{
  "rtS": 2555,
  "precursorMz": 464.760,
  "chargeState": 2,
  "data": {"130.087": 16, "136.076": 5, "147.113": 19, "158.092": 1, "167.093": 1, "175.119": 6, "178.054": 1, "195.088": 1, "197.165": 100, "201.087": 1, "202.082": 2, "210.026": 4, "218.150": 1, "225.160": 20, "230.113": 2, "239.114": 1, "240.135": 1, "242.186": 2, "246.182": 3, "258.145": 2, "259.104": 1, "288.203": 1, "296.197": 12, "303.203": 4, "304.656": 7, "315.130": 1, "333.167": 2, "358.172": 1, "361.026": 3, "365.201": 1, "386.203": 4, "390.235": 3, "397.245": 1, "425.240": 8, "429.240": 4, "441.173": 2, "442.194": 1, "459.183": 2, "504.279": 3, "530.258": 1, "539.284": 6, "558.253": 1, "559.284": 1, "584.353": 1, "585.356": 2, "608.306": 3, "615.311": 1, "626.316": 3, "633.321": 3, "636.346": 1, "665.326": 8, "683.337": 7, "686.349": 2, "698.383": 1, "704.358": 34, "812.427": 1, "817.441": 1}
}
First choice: EKPPSSGVK (confidence 99%)
Mods: none | Elemental formula: C40H69N11O14 | Share of listed intensity explained: 25% | Backbone bonds with an ion: 5 of 8 | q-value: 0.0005 | Organism: Homo sapiens | Observed mass: 927.505 Da
Annotated peaks: 130.087 is y1-17, 147.113 is y1, 240.135 is b2-18, 246.182 is y2, 258.145 is b2, 303.203 is y3, 304.656 is b6-18^2+, 333.167 is b7-18^2+, 390.235 is y4, 539.284 is b5, 608.306 is b6-18, 626.316 is b6, 665.326 is b7-18, 683.337 is b7

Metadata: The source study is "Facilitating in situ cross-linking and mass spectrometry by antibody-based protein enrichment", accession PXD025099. The sample under study is from Homo sapiens. Conditions of this sample: treatment: no cross-linker; extract: anti-CCT antibody immunoprecipitation. enzyme=trypsin. MS2 spectra: HCD, acquired on Q Exactive HF.